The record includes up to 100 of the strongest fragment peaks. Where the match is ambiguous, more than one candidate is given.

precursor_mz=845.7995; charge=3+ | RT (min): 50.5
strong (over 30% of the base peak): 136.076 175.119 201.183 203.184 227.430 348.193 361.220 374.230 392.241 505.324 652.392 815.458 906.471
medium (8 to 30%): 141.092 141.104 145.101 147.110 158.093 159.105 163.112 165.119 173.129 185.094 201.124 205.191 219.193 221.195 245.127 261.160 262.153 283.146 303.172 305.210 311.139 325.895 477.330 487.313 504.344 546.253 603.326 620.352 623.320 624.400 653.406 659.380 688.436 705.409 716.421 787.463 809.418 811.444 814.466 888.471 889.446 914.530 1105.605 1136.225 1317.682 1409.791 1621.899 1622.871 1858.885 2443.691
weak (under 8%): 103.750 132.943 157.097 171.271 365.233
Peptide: [+304.2054]-SIFYVPDAK[+304.2054]PSVFDVSR [0.99]
Molecular formula: C104[13C]14H183N27[15N]2O32; Theoretical neutral mass: 2534.3994 Da; Bonds covered: 12 of 16; From protein: Heat shock protein 75 kDa, mitochondrial (TRAP1, A0A452FD38); Measured neutral mass: 2534.377 Da; Order not fixed by the main ion series: P6-D7, A8-K9, S11-V12, F13-D14
Matched peaks: {"imm Y": 136.076, "int. PS-CO": 157.097, "y1-NH3": 158.093, "y1": 175.119, "int. PS": 185.094, "y2-NH3": 245.127, "int. IF": 261.160, "y2": 262.153, "int. FY-CO": 283.146, "int. FY": 311.139, "y3": 361.220, "b1": 392.241, "a2": 477.330, "b2-H2O": 487.313, "int. AK[+304.2054]": 504.344, "b2": 505.324, "int. PSVFD": 546.253, "y5": 623.320, "a3": 624.400, "b3": 652.392, "y10(2+)": 705.409, "int. PDAK[+304.2054]": 716.421, "a4": 787.463, "y7": 809.418, "y12(2+)": 811.444, "b4": 815.458, "y8-H2O": 888.471, "y8-NH3": 889.446, "y8": 906.471, "b5": 914.530, "y10": 1409.791, "y12": 1621.899}

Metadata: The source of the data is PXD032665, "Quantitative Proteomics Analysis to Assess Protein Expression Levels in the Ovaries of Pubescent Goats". The sample was sourced from Capra hircus. Cleavage enzyme: trypsin. Recorded on Q Exactive HF.